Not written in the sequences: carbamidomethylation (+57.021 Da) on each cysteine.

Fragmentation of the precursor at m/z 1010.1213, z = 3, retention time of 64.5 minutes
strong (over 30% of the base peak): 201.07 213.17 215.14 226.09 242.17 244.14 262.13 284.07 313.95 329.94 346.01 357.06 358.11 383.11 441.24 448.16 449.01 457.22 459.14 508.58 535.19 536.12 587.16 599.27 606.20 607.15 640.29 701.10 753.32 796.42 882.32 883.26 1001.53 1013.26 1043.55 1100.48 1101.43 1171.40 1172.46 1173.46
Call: LQDMVQNTIENIEEAEASMEFASGEDK 99%
Mass error: +3.2 ppm | Protein: Small, acid-soluble spore protein Tlp (tlp, Q45060) | Measured neutral mass: 3027.342 Da | Order taken from the database: L1-Q2, M4-V5, Q6-I9, E10-E16, A17-S18, G24-E25, D26-K27
Peak assignments:
- y5, 535.19
- y8, 882.32
- y10 or y20²⁺, 1100.48
- b3, 357.06
- y6, 606.20
- y4, 448.16
- b5, 587.16
- y11, 1171.40
- y7, 753.32
- y2, 262.13
- y8 isotope, 883.26
- b9, 1043.55
- y5 isotope, 536.12
- y9, 1013.26
- b2, 242.17

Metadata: This one is from Bacillus subtilis subsp. subtilis NCIB 3610 = ATCC 6051 = DSM 10. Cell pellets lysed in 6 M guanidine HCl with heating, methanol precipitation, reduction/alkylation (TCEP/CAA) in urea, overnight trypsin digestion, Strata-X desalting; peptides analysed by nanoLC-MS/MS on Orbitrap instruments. Sample details: strain: NCIB 3610; material: pellicle biofilm cells; time: 28 h. Proteolysis: trypsin. Fragmentation method: HCD. Fragment m/z values are accurate only to about 0.5.